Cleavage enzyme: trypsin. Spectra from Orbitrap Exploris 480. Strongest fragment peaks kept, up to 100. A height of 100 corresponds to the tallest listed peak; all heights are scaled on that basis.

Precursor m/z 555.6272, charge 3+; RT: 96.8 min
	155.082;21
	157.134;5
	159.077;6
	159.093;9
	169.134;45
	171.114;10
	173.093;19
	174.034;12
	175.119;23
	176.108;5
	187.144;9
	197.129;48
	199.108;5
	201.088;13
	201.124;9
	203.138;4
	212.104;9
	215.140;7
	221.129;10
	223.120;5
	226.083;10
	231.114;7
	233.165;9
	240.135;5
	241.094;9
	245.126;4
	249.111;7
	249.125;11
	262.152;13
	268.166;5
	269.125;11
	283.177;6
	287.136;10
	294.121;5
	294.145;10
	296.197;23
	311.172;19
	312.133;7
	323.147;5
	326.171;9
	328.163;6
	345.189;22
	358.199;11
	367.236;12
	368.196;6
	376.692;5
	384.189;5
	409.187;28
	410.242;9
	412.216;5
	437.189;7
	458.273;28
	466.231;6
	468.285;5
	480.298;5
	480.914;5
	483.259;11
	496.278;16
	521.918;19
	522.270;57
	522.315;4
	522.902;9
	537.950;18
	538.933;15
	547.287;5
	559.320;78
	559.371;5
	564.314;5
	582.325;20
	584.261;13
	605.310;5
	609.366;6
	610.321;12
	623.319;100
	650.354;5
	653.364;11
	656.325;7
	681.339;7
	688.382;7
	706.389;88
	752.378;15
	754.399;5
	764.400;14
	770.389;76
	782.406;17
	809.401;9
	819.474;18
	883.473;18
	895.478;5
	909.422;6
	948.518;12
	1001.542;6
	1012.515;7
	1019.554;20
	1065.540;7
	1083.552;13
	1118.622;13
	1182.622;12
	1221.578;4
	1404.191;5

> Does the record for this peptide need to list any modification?
Yes. The peptide carries the following: oxidation on M13.

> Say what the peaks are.
mz,ion
175.119,y(1) +R
262.152,y(2) +S
409.187,y(3) +M[+15.9949]
522.270,y(4) +L
623.319,y(5) +T
770.389,y(6) +F
883.473,y(7) +I
1012.515,y(8) +E
1083.552,y(9) +A
1182.622,y(10) +V
173.093,b(2) +AT
287.136,b(3) +N
384.189,b(4) +P
483.259,b(5) +V
582.325,b(6) +V
653.364,b(7) +A
782.406,b(8) +E
245.126,y(2)-NH3
345.189,y(3)-CH4SO
458.273,y(4)-CH4SO
559.320,y(5)-CH4SO
605.310,y(5)-H2O
706.389,y(6)-CH4SO
752.378,y(6)-H2O
376.692,y(6)-H2O++
819.474,y(7)-CH4SO
948.518,y(8)-CH4SO
1019.554,y(9)-CH4SO
1065.540,y(9)-H2O
1118.622,y(10)-CH4SO
155.082,b(2)-H2O
269.125,b(3)-H2O
466.231,b(5)-NH3
564.314,b(6)-H2O
764.400,b(8)-H2O
296.197,int PVV
311.172,int NPV
367.236,int PVVA
410.242,int NPVV
496.278,int PVVAE
609.366,int PVVAEI

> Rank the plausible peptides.
ATNPVVAEIFTLM[+15.9949]SR - 0.99